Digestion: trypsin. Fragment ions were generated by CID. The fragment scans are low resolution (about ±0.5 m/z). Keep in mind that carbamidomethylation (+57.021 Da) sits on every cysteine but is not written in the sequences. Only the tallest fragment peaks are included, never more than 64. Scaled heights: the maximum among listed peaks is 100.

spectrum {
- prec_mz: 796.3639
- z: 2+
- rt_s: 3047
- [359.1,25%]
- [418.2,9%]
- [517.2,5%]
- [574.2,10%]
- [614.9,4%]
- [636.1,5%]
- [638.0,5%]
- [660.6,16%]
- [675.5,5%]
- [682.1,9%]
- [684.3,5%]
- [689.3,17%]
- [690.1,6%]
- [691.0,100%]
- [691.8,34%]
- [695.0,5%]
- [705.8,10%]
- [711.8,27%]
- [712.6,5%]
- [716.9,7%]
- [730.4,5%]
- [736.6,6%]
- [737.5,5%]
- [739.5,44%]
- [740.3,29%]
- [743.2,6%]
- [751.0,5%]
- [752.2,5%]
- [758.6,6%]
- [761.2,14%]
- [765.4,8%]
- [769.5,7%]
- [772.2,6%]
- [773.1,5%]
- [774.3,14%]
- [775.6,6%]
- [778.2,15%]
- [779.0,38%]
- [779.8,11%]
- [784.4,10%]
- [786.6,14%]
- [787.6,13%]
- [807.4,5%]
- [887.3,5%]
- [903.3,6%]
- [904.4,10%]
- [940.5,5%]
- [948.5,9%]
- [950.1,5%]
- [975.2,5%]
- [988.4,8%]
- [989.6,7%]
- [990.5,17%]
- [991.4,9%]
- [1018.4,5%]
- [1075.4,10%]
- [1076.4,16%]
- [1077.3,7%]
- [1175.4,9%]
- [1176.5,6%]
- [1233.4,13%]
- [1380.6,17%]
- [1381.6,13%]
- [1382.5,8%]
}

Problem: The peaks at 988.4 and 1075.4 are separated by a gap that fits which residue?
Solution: A gap of 87.0 fits serine (S), residue mass 87.0.

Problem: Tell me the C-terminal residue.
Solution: R, that is, arginine.

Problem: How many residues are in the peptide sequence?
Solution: 13 residues in total.

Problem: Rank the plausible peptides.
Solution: NECLSWLDSQPSR, very strong

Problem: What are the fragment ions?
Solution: y3+ at 359.1, y5+ at 574.2, y6+ at 689.3, y8+ at 988.4, y9+ at 1075.4, y12++ at 739.5, b4+ at 517.2, b7+ at 903.3, b8+ at 1018.4, b10+ at 1233.4, b6-H2O+ at 772.2, y6+ M+1 at 690.1

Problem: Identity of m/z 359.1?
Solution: At m/z 359.1: y3+, corresponding to the last 3 residues (PSR), charge 1+.